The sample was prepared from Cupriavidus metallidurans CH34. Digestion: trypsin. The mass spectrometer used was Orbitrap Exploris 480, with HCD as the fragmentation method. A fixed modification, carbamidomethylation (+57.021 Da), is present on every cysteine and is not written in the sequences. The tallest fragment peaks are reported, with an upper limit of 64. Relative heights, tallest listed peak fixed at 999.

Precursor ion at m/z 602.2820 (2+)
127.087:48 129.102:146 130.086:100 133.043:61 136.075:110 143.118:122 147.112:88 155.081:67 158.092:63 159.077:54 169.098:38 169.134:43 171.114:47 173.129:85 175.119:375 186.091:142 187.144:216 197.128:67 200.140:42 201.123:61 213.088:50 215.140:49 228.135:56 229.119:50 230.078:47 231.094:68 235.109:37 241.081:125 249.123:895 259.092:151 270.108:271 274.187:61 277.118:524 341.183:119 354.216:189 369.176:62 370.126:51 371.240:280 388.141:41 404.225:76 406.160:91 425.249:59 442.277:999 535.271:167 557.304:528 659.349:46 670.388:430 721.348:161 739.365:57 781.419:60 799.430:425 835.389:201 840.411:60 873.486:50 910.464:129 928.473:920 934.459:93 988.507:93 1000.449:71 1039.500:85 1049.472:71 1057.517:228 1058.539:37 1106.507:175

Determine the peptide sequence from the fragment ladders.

Precursor (2+) at m/z 602.2820: neutral mass 1202.549 Da.

y series, C-terminal residue first, counted from water plus a proton (19.018):
y1 175.119: +156.101 = R
y? 404.225: +229.106 = possibly Q + T
y? 535.271: +131.046 = M
y? 721.348: +186.077 = W
y? 835.389: +114.041 = N
y? 934.459: +99.070 = V
y? 1049.472: +115.013 = D
y? 1106.507: +57.035 = G
Spacing between the final y ion and MH+: 97.05 = P

We read the b series from the N-terminus, starting from a proton (1.007):
b2 155.081: +154.074 = possibly G + P
b3 270.108: +115.027 = D
b4 369.176: +99.068 = V

Partial sequence: PGDVNWM[229.106]R.

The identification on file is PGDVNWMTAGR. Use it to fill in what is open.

229.106: TAG, 229.106 by calculation
Peptide mass: 1202.550 Da (calculated).

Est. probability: 0.99
Ion assignments: 175.119 -> y1 | 270.108 -> b3 | 835.389 -> y7 | 1106.507 -> y10 | 535.271 -> y5 | 721.348 -> y6 | 341.183 -> a4 | 934.459 -> y8 | 404.225 -> y4 | 1049.472 -> y9 | 155.081 -> b2 | 158.092 -> y1-NH3 | 369.176 -> b4 | 127.087 -> a2